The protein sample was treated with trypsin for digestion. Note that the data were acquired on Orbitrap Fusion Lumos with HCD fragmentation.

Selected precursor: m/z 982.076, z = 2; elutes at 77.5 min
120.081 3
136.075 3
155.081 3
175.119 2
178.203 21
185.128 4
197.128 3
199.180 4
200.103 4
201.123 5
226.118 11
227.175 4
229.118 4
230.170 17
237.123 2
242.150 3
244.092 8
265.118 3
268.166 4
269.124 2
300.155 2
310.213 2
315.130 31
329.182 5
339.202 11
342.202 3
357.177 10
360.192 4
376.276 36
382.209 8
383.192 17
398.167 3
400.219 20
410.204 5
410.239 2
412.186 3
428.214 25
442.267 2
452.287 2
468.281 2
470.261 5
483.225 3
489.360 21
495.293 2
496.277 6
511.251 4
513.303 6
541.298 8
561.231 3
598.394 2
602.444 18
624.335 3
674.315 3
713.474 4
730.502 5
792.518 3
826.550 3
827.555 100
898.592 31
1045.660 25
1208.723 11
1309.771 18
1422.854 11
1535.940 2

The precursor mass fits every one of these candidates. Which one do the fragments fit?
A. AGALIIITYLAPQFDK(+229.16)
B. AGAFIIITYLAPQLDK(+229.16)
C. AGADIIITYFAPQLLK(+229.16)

C = AGADIIITYFAPQLLK(+229.16).

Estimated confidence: near certain
Ions assigned: 120.08 imm F; 136.08 imm Y; 199.18 internal-II-CO; 200.10 b_3; 201.12 internal-DI-CO; 226.12 internal-PQ; 227.18 internal-II; 229.12 internal-DI; 230.17 tag ion; 237.12 internal-TY-CO; 242.15 internal-QL; 244.09 internal-GAD; 265.12 internal-TY; 300.16 internal-ADI; 315.13 b_4; 339.20 internal-PQL; 342.20 internal-DII; 357.18 internal-GADI; 376.28 y_1; 400.22 a_5; 410.20 b_5-H2O; 410.24 internal-APQL; 412.19 internal-TYF; 428.21 b_5; 452.29 internal-PQLL; 483.23 internal-TYFA; 489.36 y_2; 513.30 a_6; 541.30 b_6; 602.44 y_3; 713.47 y_4-NH3; 730.50 y_4; 827.56 y_5; 898.59 y_6; 1045.66 y_7; 1208.72 y_8; 1309.77 y_9; 1422.85 y_10; 1535.94 y_11